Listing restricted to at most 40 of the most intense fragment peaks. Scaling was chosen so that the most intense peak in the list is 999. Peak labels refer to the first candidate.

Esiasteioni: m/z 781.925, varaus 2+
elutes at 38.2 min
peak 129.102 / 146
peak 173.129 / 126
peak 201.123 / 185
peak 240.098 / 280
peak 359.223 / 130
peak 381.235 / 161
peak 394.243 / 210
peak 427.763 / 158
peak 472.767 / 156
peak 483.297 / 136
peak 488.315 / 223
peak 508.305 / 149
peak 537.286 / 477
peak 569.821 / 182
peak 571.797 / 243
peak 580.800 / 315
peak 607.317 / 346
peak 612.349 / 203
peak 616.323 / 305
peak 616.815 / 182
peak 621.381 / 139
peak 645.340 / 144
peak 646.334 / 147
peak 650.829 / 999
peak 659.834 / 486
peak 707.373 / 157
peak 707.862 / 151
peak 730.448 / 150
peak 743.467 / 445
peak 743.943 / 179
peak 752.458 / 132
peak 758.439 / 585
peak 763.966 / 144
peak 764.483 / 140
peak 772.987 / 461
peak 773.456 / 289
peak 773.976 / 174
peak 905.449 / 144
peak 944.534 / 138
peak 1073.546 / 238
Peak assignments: 508.305 b4; 621.381 b5 +I; 758.439 b6 +H; 944.534 b7 +W; 472.767 b7(2+); 1073.546 b8 +E; 537.286 b8(2+); 580.800 b9(2+) +S; 616.323 b10(2+) +A; 659.834 b11(2+) +S; 571.797 b9-H2O(2+); 607.317 b10-H2O(2+); 650.829 b11-H2O(2+); 707.373 b12-H2O(2+); 707.862 b12-NH3(2+); 730.448 a6; 173.129 SL-CO internal; 201.123 SL internal
Peptide matches:
1. ITHRIHWESASLL	99%
Calculated mass: 1561.8365 Da
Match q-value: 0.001
Protein: Complement C3 (C3, P01024)
Order not fixed by the main ion series: I1-R4

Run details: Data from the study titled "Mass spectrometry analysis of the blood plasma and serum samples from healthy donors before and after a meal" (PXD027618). Sample origin: Homo sapiens. Healthy donors gave serum before a meal and 3, 5, 7 and 9 h after a meal to follow how microbiota-derived (non-human) peptides in the bloodstream change over time after food intake. Serum peptidomes were searched against a combined human and human-microbiota protein database. Sample conditions: material: blood serum; clinical group: healthy; extract: endogenous peptides (below 10 kDa ultrafiltrate, C18 desalted). The peptides were measured without protease digestion. Data acquired on Q Exactive HF.